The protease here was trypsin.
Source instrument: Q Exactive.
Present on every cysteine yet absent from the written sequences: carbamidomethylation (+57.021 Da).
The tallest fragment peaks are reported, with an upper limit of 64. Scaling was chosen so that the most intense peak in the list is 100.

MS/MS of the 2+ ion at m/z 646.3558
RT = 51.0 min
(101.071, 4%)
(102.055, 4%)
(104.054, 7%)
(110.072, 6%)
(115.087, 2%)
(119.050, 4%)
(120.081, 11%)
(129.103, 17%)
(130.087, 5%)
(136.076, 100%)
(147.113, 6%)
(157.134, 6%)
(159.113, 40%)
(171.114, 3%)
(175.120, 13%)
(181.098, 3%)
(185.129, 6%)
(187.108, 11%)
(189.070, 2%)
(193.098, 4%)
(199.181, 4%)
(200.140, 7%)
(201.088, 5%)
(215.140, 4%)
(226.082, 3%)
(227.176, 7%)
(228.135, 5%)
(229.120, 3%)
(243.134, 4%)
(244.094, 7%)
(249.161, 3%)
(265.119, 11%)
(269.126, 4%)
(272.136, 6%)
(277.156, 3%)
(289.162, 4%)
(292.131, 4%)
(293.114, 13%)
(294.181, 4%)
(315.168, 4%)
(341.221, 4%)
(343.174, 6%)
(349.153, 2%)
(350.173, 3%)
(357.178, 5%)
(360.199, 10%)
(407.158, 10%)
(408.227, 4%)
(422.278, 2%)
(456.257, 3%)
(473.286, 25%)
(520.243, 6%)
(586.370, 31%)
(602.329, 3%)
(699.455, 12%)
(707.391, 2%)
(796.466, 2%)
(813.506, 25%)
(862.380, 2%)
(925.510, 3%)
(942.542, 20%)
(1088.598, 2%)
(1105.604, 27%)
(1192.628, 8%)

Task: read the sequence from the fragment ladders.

The precursor sits at m/z 646.3558 with charge 2+, so the neutral mass is 1290.697 Da.

y ladder, starting at 19.018 for water plus a proton, read from the C-terminus:
y1 175.120: +156.102 = R
y2 289.162: +114.042 = N
y3 360.199: +71.037 = A
y4 473.286: +113.087 = L/I
y5 586.370: +113.084 = L/I
y6 699.455: +113.085 = L/I
y8 942.542: +243.087 = a gap (could be D + Q, or E + N, or G + W, in either order)
y9 1105.604: +163.062 = Y
What is left from the last y ion to MH+: 186.10 = a gap (could be S + V, in either order)

b ladder, starting at 1.007 for a proton, read from the N-terminus:
b2 187.108: +186.101 = a gap (could be S + V, in either order)
b3 350.173: +163.065 = Y

Putting the steps together: <gap 186.101>Y<gap 243.087>LLLANR. This is not a full sequence. Mass does not tell L from I, so L stands for either.

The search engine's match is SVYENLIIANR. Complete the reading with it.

SV weighs 186.100, for the gap of 186.101.
EN weighs 243.086, for the gap of 243.087.
The peptide's calculated mass is 1290.693 Da.

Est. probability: 0.99
Assignments:
immonium E	102.055
immonium Y	136.076
IA-CO internal	157.134
a2	159.113
y1	175.120
IA internal	185.129
b2	187.108
LI-CO internal	199.181
NL-CO internal	200.140
EN-H2O internal	226.082
LI internal	227.176
NL internal	228.135
EN internal	244.094
YE-CO internal	265.119
y2-NH3	272.136
y2	289.162
YE internal	293.114
NLI internal	341.221
y3-NH3	343.174
b3	350.173
ENL internal	357.178
y3	360.199
YEN internal	407.158
y4-NH3	456.257
y4	473.286
YENL internal	520.243
y5	586.370
y6	699.455
y7-NH3	796.466
y8-NH3	925.510
y8	942.542
y9	1105.604